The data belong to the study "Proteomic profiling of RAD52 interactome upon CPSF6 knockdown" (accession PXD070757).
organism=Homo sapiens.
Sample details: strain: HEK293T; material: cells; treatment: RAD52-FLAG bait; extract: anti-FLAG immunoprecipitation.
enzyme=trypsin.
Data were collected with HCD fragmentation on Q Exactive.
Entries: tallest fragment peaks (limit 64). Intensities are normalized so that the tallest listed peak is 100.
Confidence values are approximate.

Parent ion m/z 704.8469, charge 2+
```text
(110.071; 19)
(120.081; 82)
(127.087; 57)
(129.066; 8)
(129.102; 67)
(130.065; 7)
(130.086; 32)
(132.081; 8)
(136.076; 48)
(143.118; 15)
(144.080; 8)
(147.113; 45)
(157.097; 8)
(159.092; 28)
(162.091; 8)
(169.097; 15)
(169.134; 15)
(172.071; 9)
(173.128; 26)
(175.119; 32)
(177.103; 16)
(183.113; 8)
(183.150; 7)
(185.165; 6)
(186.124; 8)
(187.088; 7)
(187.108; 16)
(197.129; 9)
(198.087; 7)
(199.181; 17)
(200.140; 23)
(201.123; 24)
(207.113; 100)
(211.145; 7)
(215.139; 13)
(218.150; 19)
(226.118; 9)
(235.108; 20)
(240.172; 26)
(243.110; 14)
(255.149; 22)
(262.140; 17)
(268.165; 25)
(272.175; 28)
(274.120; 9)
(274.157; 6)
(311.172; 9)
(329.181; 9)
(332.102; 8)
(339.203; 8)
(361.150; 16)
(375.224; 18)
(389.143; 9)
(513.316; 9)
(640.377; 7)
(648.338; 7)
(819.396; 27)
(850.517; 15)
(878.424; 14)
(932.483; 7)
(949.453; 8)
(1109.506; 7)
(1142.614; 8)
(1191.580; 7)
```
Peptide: SFGNALGNC[Carbamidomethyl]ILDK
Posterior probability: 99%
Mods: carbamidomethylation on C9
Chemical formula: C60H97N17O20S
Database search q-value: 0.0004
Source protein: DNA repair protein RAD52 homolog (RAD52, P43351)
Residues the ladder does not order: S1-F2, G3-A5, G7-N8, C9-I10
Ion assignments: imm F at 120.081, y(1)-H2O at 129.102, y(1)-NH3 at 130.086, y(1) at 147.113, a(2) at 207.113, b(2) at 235.108, internal GNA at 243.110, y(2) at 262.140, b(3)-H2O at 274.120, internal GNC[Carbamidomethyl] at 332.102, y(3) at 375.224, b(4)-NH3 at 389.143, y(5) at 648.338, y(7) at 819.396, y(8) at 932.483